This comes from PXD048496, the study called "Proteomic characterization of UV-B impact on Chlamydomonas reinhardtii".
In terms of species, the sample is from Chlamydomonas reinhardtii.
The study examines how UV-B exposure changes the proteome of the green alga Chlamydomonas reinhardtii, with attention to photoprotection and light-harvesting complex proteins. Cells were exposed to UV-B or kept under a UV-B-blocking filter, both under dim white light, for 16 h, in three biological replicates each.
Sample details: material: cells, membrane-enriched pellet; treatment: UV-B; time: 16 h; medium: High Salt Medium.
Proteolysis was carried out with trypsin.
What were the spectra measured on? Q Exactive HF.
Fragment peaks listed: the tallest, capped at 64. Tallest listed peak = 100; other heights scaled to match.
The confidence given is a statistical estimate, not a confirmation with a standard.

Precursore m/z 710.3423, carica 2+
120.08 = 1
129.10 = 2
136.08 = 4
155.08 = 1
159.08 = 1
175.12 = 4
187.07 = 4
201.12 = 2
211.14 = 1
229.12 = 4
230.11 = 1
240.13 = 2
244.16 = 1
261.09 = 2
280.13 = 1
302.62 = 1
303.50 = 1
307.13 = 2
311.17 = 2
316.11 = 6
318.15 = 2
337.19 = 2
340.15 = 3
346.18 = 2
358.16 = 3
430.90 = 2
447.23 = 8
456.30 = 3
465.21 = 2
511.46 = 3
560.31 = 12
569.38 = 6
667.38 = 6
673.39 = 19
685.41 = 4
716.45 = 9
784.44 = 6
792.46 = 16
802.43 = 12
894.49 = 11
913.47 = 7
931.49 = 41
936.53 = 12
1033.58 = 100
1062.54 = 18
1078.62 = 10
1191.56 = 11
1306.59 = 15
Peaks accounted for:
y(1)	175.12
y(3)	346.18
y(4)	447.23
y(5)	560.31
y(6)	673.39
y(7)	802.43
y(8)	931.49
y(9)	1062.54
y(10)	1191.56
y(11)	1306.59
b(2)	229.12
b(3)	358.16
y(7)-H2O	784.44
y(8)-H2O	913.47
b(3)-H2O	340.15
a(2)	201.12
int(TG)	159.08
int(EM)	261.09
Suggested sequence: LDEMEELLTGNR (prob. 0.99)
PTMs: none | Molecular formula: C58H98N16O23S | Error: -0.8 ppm | Backbone bonds with an ion: 10 of 11 | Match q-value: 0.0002 | Source protein: NADH dehydrogenase subunit 7 (CHLRE_09g405850v5, Q6V9A8) | Position in protein: 259-270 | Species: Chlamydomonas reinhardtii | Observed mass: 1418.670 Da | Order not shown by the fragments: G10-N11
Probably co-isolated: DAEAPGYFIIPAR/2 at m/z 710.37, with b(2) 187.07, b(3) 316.11, y(5) 569.38, y(8) 936.53, y(9) 1033.58